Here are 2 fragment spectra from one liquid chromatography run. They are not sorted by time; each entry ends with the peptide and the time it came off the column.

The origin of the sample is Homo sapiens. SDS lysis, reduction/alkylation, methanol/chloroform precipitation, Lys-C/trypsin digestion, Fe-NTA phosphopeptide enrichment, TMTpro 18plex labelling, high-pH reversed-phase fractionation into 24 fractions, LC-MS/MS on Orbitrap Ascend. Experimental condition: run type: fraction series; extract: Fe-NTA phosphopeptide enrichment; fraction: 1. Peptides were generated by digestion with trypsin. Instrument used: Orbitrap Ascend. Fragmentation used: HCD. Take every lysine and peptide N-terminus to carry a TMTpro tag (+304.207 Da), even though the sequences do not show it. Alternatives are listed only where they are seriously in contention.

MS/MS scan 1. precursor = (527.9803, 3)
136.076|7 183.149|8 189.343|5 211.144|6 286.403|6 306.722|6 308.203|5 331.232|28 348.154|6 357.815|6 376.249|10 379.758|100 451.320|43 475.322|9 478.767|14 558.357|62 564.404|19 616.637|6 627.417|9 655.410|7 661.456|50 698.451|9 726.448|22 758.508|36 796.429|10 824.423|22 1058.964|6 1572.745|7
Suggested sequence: AVT(ph)PAPPIK
How sure: 99%
Runners-up: none in contention
Annotation: y1 = 451.320, y2 = 564.404, y3 = 661.456, y3++ = 331.232, y4 = 758.508, y4++ = 379.758, b1 = 376.249, b2 = 475.322, b5 = 824.423, b3-H3PO4 = 558.357, b4-H3PO4 = 655.410, b5-H3PO4 = 726.448, a5 = 796.429, int(PI-CO) = 183.149, int(PI) = 211.144
RT (min): 116.7

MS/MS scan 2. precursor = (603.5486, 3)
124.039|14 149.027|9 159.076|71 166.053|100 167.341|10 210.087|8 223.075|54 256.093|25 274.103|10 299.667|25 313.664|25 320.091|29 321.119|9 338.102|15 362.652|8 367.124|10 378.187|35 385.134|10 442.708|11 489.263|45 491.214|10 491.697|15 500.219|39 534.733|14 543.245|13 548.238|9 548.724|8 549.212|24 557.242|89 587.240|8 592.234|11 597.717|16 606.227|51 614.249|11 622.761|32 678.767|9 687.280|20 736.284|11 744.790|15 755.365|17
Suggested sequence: S(ph)DHEEDNMEDGM(ox)
How sure: 99%
Runners-up: none in contention
Annotation: y1 = 166.053, y2 = 223.075, y3 = 338.102, b2 = 587.240, b3++ = 362.652, b5++ = 491.697, b6++ = 549.212, b7++ = 606.227, b9++ = 736.284, y2-CH4SO = 159.076, y3-CH4SO = 274.103, y3-H2O = 320.091, b2-H3PO4 = 489.263, b3-H3PO4++ = 313.664, b4-H3PO4 = 755.365, b4-H3PO4++ = 378.187, b5-H3PO4++ = 442.708, b6-H3PO4++ = 500.219, b7-H3PO4++ = 557.242, b7-NH3++ = 597.717, b8-H3PO4++ = 622.761, b9-H3PO4++ = 687.280, b10-H3PO4++ = 744.790
RT (min): 50.4